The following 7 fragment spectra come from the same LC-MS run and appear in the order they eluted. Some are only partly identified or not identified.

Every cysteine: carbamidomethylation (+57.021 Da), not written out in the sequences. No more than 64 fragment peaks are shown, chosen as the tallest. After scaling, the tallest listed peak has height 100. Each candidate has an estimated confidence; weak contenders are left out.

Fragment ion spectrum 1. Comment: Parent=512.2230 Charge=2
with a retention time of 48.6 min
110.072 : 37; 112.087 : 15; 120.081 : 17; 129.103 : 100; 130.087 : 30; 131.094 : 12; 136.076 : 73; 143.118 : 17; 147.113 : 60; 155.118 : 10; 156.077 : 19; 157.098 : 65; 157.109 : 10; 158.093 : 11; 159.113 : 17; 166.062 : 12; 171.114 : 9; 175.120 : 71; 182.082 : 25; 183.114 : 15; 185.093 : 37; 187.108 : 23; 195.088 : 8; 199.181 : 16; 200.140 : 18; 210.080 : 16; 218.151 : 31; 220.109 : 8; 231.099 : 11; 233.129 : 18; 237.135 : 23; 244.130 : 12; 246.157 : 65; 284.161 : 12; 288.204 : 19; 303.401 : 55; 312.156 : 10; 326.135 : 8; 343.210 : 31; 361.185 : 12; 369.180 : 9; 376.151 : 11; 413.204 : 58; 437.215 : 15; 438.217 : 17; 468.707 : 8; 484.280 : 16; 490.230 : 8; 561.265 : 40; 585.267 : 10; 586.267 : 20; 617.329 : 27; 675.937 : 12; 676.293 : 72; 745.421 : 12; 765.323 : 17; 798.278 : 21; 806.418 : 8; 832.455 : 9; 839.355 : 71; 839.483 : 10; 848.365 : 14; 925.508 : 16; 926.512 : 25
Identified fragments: y(1) at 175.120, y(2) at 246.157, y(3) at 361.185, y(4) at 490.230, y(5) at 561.265, y(6) at 676.293, y(7) at 839.355, y(8)++ at 468.707, b(2) at 185.093, y(1)-H2O at 157.109, y(1)-NH3 at 158.093, a(2) at 157.098, internal PYD at 376.151, immonium R-NH3 at 112.087, immonium Y at 136.076
Peptide candidates:
1. SPYDAEDAR (confidence 99%)
Mods: none
Precursor neutral mass: 1022.431 Da

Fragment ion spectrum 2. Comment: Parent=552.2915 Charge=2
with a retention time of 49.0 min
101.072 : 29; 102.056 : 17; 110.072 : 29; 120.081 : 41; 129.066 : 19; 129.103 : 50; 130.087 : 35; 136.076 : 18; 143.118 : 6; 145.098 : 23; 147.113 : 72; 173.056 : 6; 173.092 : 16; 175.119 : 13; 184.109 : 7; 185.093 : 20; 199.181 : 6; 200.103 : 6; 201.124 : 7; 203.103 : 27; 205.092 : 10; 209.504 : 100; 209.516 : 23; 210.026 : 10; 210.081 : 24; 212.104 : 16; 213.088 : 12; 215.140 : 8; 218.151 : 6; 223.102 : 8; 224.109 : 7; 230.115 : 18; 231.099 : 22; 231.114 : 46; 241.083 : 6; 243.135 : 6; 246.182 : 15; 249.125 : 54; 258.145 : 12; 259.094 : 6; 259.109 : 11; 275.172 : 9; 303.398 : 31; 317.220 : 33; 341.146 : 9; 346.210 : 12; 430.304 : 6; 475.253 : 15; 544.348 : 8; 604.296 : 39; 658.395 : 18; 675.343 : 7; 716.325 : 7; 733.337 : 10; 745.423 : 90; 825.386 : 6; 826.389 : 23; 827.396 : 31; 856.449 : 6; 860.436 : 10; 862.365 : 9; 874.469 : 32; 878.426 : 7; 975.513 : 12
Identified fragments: y(1) at 147.113, y(2) at 246.182, y(3) at 317.220, y(4) at 430.304, y(5) at 544.348, y(6) at 658.395, y(7) at 745.423, y(8) at 874.469, y(9) at 975.513, b(2) at 129.066, b(3) at 230.115, y(1)-H2O at 129.103, y(1)-NH3 at 130.087, y(8)-H2O at 856.449, b(3)-H2O at 212.104, b(4)-H2O at 341.146, a(2) at 101.072, immonium E at 102.056
Peptide candidates:
1. GATESNNIAVK (confidence 99%)
Mods: none
Precursor neutral mass: 1102.568 Da

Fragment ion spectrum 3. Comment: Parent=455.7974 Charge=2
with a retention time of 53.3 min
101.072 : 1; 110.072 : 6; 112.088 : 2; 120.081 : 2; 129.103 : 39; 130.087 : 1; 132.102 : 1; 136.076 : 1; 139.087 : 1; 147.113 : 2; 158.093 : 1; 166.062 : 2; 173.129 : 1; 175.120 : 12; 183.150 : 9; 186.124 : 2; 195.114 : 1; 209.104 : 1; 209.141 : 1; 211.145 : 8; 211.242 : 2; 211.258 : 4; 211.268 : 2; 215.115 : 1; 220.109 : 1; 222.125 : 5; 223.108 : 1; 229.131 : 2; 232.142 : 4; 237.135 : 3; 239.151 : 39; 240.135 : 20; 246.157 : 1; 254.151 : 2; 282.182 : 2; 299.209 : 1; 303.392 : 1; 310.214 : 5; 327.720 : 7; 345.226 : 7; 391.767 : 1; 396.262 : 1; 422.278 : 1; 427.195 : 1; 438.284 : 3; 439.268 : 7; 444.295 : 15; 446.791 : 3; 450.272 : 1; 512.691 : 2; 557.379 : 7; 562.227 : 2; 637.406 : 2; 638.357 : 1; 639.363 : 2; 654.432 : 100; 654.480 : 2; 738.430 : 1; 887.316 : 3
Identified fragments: y(1) at 175.120, y(2) at 232.142, y(3) at 345.226, y(4) at 444.295, y(5) at 557.379, y(6) at 654.432, y(6)++ at 327.720, y(7)++ at 391.767, y(1)-NH3 at 158.093, y(2)-NH3 at 215.115, y(6)-NH3 at 637.406, b(2)-H2O at 239.151, b(2)-NH3 at 240.135, b(4)-NH3 at 450.272, a(1) at 101.072, precursor-H2O++ at 446.791, internal PI-CO at 183.150, internal PI at 211.145, internal PIV at 310.214, immonium R-NH3 at 112.088
Peptide candidates:
1. QKPIVIGR (confidence 99%)
Mods: none
Precursor neutral mass: 909.580 Da

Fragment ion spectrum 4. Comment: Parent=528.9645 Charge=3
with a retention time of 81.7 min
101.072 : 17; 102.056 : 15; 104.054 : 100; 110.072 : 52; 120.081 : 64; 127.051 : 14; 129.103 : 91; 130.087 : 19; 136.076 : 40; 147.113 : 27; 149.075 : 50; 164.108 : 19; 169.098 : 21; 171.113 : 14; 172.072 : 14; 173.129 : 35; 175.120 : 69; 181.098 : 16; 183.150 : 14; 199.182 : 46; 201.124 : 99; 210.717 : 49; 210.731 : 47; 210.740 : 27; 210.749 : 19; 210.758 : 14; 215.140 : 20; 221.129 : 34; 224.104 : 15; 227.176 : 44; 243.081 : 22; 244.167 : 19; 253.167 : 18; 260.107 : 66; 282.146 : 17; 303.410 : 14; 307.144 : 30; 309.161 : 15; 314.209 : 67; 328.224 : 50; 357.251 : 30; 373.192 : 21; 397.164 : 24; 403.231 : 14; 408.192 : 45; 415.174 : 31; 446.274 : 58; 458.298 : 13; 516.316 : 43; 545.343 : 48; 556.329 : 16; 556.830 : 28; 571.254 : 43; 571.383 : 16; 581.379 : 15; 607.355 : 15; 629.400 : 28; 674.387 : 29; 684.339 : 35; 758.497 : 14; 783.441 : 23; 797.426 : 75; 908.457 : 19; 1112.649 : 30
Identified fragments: y(1) at 175.120, y(4) at 446.274, y(5) at 545.343, y(6) at 674.387, b(5) at 581.379, b(7) at 783.441, b(2)-NH3 at 253.167, immonium Q at 101.072, immonium E at 102.056
Peptide candidates:
1. LRPTLSDQEVSLAR (confidence 90%)
Mods: none
Precursor neutral mass: 1583.872 Da

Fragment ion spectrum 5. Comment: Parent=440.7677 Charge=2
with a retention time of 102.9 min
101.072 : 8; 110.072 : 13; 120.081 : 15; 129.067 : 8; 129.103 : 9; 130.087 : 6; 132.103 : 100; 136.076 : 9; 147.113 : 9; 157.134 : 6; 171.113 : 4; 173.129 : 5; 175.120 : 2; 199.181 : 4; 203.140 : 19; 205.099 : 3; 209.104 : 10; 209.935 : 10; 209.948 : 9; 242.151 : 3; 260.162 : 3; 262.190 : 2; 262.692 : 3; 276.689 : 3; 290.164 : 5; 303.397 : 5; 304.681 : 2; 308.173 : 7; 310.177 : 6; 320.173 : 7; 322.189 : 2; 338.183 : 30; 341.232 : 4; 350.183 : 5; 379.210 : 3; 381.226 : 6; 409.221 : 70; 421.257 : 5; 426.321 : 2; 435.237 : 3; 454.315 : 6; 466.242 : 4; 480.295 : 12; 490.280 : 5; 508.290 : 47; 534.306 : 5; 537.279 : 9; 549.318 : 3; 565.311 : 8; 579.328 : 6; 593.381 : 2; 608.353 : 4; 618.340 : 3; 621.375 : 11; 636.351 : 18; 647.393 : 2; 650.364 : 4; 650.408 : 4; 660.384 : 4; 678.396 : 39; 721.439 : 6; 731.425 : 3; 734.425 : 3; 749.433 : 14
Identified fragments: y(1) at 132.103, y(2) at 203.140, y(3) at 260.162, b(3) at 338.183, b(4) at 409.221, b(5) at 508.290, b(6) at 621.375, b(7) at 678.396, b(8) at 749.433, y(3)-H2O at 242.151, b(3)-H2O at 320.173, b(5)-H2O at 490.280, b(7)-H2O at 660.384, b(8)-H2O at 731.425, a(2) at 173.129, a(4) at 381.226, a(5) at 480.295, a(6) at 593.381, a(8) at 721.439, internal GA-CO at 101.072, internal GA at 129.067, internal AV at 171.113, internal HA at 209.104, internal HAV at 308.173, internal LHA at 322.189, internal LHAV at 421.257, immonium H at 110.072
Peptide candidates:
1. SLHAVIGAL (confidence 99%)
Mods: none
Precursor neutral mass: 879.521 Da

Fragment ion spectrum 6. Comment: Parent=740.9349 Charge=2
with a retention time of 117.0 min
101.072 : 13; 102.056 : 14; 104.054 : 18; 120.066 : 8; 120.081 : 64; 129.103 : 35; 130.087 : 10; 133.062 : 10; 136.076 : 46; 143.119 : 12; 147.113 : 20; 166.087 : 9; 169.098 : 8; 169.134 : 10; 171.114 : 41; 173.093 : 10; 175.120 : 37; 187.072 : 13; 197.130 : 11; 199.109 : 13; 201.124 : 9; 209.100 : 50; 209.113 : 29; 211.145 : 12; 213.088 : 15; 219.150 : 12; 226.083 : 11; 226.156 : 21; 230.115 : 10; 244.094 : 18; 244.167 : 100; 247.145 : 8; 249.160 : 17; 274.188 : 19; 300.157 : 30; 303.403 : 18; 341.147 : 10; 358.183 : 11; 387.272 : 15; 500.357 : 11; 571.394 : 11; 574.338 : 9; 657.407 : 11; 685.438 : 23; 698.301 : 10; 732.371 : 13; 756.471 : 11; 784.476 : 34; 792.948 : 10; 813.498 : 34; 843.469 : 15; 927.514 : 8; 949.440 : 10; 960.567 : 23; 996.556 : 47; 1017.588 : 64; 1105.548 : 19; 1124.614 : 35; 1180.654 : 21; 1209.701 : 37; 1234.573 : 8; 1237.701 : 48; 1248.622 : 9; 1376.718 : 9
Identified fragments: y(1) at 147.113, y(2) at 244.167, b(4) at 574.338, b(6) at 784.476, b(8) at 996.556, b(9) at 1124.614, b(10) at 1237.701, y(1)-H2O at 129.103, y(1)-NH3 at 130.087, y(2)-H2O at 226.156, a(10) at 1209.701, internal PDQ at 341.147, immonium Q at 101.072, immonium Y at 136.076
Peptide candidates:
1. [+27.9949]-ILYRPIPDQLPK (confidence 70%)
Precursor neutral mass: 1479.855 Da

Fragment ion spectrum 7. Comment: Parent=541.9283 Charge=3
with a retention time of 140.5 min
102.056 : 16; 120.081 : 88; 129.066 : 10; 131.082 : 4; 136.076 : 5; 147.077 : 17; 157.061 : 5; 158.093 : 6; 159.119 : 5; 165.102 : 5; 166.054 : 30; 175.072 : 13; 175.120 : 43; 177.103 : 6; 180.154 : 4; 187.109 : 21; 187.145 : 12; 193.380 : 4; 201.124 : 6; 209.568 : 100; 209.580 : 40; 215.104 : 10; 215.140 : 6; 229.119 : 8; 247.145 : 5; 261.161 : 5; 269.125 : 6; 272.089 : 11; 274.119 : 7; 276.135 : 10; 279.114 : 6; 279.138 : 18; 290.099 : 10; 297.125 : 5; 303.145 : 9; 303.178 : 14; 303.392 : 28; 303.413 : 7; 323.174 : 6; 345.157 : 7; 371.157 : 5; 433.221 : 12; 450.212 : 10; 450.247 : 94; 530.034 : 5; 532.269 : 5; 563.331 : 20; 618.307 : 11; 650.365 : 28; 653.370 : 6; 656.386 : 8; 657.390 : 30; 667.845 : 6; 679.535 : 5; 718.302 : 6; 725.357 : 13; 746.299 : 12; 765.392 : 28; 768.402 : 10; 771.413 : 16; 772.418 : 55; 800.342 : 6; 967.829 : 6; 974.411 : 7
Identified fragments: -
Peptide candidates: no peptide assigned
Precursor neutral mass: 1622.763 Da

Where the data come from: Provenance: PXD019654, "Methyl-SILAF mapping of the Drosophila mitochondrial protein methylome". Taxon: Drosophila melanogaster. Protein cleavage by trypsin. Fragmentation type: HCD.